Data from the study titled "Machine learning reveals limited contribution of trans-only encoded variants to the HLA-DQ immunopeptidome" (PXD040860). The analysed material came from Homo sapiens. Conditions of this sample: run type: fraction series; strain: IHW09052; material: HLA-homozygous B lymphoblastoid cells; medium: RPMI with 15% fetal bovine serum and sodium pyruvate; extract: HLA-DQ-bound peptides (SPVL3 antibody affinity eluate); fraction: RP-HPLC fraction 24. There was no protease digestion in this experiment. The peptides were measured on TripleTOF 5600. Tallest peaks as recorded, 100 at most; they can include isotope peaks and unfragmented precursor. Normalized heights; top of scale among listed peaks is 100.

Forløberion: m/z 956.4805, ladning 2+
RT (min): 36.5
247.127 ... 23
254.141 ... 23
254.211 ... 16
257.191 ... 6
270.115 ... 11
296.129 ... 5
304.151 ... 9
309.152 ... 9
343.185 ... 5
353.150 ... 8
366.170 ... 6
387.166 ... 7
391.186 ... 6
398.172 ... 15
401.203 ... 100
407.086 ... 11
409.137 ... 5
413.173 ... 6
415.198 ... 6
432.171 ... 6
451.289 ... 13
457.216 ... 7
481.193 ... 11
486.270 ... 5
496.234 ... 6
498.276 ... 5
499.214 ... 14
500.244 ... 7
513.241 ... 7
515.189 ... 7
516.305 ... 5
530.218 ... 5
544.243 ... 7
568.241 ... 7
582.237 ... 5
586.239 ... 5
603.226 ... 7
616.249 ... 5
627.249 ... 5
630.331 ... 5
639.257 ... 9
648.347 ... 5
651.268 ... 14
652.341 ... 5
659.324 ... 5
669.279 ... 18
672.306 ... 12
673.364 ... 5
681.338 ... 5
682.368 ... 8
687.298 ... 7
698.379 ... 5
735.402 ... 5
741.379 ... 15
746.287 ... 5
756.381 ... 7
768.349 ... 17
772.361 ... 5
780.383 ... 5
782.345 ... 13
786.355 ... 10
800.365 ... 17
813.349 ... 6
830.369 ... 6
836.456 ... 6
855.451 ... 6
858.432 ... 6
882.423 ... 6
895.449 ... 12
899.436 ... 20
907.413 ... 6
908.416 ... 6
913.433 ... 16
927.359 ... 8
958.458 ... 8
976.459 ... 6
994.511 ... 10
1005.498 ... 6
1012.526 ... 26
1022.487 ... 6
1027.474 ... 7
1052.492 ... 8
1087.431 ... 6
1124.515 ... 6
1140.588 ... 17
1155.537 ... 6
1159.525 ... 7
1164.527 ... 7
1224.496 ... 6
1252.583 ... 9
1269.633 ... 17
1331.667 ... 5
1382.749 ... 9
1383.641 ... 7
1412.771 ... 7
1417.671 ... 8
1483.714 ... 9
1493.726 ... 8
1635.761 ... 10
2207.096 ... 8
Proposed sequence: VPGDQTSTIIQELEPGVE [high, 90%]
Molecular formula: C82H134N20O32
Precursor mass error: -0.4 ppm
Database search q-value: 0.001
Taxon: Homo sapiens
Observed mass: 1910.946 Da
Order not fixed by the main ion series: V1-T8, L13-E14, V17-E18
Fragment matches: 247.13 y2, 304.15 y3, 401.20 y4, 432.17 int(DQTS), 499.21 int(PGDQT), 768.35 b8-H2O, 772.36 y7, 786.36 b8, 882.42 b9-NH3, 899.44 b9, 994.51 b10-H2O, 1012.53 b10, 1140.59 b11, 1252.58 b12-NH3, 1269.63 b12, 1493.73 b14-H2O